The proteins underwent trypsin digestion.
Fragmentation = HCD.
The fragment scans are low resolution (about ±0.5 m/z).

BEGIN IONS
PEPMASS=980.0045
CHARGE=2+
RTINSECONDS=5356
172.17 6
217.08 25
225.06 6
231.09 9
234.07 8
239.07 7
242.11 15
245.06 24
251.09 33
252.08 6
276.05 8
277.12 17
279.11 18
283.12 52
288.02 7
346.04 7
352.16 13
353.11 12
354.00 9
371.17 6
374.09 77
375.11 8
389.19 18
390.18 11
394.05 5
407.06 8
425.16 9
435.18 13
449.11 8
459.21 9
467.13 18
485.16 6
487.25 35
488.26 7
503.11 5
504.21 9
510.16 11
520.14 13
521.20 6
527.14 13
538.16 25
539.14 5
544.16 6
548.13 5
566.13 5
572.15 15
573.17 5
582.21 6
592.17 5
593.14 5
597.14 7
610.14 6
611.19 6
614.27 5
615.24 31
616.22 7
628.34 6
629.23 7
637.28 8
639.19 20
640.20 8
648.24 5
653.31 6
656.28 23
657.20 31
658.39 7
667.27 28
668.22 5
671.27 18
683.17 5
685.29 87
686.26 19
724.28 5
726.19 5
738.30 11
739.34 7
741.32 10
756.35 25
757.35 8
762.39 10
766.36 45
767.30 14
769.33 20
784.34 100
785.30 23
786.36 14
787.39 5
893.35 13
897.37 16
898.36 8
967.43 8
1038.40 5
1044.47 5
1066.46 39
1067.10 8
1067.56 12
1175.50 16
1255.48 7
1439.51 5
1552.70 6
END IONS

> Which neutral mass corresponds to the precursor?
1957.994 Da, i.e. (m/z − 1.00728) × 2.

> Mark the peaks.
251.09 b2, 279.11 y2, 352.16 b3, 389.19 y3-H2O, 407.06 y3, 449.11 b4-H2O, 467.13 b4, 510.16 a5, 520.14 b5-H2O or y4, 538.16 b5, 539.14 b5 13C, 657.20 a6, 667.27 b6-H2O, 685.29 b6, 686.26 b6 13C, 756.35 a7, 766.36 b7-H2O, 767.30 b7-H2O 13C, 784.34 b7, 785.30 b7 13C, 893.35 y7, 1066.46 b10, 1175.50 y10, 1439.51 b13, 1552.70 b14

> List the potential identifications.
LHTDAFVPGQPFELQFL [0.99]

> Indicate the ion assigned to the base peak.
The peak at m/z 784.34 is assigned to b7, which represents the first 7 residues (LHTDAFV), charge 1+.

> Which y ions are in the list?
y2, y3, y7 and y10.